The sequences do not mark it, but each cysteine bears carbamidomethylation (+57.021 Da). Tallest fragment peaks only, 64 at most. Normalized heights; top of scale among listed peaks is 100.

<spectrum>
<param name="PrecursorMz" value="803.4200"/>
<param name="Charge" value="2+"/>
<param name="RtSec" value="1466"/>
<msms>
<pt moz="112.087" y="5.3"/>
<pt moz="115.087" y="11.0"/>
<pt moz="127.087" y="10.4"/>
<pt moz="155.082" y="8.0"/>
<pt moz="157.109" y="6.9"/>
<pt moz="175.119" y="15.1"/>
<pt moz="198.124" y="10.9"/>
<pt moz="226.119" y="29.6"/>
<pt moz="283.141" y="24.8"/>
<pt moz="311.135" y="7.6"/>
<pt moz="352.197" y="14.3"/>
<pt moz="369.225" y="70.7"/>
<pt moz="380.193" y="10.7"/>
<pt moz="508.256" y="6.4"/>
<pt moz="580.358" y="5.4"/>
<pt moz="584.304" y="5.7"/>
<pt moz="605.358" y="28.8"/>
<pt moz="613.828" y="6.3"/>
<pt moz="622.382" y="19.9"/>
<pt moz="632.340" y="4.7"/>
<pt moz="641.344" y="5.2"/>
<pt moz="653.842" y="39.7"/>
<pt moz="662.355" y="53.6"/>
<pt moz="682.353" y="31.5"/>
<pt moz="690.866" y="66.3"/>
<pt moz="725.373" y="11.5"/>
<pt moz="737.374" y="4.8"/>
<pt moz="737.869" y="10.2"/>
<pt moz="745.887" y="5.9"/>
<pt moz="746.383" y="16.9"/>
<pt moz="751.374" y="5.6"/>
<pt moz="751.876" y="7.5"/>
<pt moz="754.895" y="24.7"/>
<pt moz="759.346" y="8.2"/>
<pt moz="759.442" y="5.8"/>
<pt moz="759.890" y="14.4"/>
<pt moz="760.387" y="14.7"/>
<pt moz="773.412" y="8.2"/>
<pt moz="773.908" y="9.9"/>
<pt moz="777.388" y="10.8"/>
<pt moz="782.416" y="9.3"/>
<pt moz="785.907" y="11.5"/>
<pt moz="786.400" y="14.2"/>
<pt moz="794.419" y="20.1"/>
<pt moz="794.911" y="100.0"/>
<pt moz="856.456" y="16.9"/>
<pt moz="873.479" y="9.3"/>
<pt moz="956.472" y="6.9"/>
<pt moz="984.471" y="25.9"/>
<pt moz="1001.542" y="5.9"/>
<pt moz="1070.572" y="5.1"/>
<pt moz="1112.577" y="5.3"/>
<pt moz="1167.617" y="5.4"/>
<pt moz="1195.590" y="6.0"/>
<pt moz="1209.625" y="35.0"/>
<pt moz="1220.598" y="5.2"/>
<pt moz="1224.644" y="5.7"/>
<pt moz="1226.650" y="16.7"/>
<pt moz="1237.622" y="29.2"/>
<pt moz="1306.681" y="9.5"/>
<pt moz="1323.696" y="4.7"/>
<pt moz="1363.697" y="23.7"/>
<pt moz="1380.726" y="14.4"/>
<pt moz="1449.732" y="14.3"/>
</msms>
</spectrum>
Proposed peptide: PQGPPQQGGHPRPPR, probability 0.99
Mods: none | Elemental formula: C69H108N26O19 | Calculated mass: 1604.8284 Da | Precursor error: -1.8 ppm | Bonds covered: 10 of 14 | Organism: Homo sapiens | Precursor neutral mass: 1604.825 Da
Ion assignments: 175.119 y1; 369.225 y3; 622.382 y5; 759.442 y6; 873.479 y8; 1001.542 y9; 1226.650 y11; 613.828 y11++; 1323.696 y12; 662.355 y12++; 1380.726 y13; 690.866 y13++; 754.895 y14++; 226.119 b2; 283.141 b3; 380.193 b4; 984.471 b10; 1237.622 b12; 157.109 y1-H2O; 352.197 y3-NH3; 605.358 y5-NH3; 856.456 y8-NH3; 1112.577 y10-NH3; 1209.625 y11-NH3; 1306.681 y12-NH3; 653.842 y12-NH3++; 1363.697 y13-NH3; 682.353 y13-NH3++; 746.383 y14-NH3++; 1220.598 b12-NH3; 198.124 a2; 956.472 a10; 794.419 p-H2O++; 794.911 p-NH3++; 127.087 internal-GP-CO; 155.082 internal-GP; 112.087 immonium R-NH3

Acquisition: The sample was taken from Homo sapiens. The proteins underwent trypsin digestion. Fragmentation by HCD.